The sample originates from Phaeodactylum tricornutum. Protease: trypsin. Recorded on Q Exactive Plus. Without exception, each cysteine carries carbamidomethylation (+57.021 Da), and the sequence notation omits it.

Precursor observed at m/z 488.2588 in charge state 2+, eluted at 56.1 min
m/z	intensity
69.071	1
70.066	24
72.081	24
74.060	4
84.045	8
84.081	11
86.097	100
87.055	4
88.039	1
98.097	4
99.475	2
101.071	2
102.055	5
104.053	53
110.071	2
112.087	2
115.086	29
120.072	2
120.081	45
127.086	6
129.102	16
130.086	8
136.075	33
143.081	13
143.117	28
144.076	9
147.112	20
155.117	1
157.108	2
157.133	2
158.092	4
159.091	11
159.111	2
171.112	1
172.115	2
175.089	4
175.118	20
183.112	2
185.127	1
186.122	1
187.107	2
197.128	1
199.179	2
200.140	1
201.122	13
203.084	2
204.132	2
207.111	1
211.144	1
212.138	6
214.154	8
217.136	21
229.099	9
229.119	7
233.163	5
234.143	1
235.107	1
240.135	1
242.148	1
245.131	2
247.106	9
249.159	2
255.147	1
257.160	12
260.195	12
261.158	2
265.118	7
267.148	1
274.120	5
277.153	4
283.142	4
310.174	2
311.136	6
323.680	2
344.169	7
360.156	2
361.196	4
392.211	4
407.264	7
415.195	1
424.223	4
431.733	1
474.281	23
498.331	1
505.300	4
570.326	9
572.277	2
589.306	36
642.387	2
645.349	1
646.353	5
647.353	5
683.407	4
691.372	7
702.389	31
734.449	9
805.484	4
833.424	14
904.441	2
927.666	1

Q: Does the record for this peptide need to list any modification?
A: No modification to report.

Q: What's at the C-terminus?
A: Arginine, R.

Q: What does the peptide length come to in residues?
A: Number of residues: 8.

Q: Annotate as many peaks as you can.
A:
Imm-L/I: 86.097
Imm-D: 88.039
Imm-M: 104.053
Imm-R-NH3: 112.087
a2: 115.086
b2: 143.081
y1-H2O: 157.108
y1-NH3: 158.092
Imm-W: 159.091
internal-AM-CO: 175.089
y1: 175.118
internal-ID-CO: 201.122
internal-AM: 203.084
internal-MI-CO: 217.136
internal-ID: 229.119
internal-MI: 245.131
b3: 274.120
y2-NH3: 344.169
internal-MID: 360.156
y2: 361.196
internal-DLW: 415.195
y3: 474.281
y4-NH3: 572.277
y4: 589.306
y5: 702.389
y6: 833.424

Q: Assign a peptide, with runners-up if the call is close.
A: AAMIDLWR
Confidence: 99%
Also possible: none in contention

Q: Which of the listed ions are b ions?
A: b2 and b3.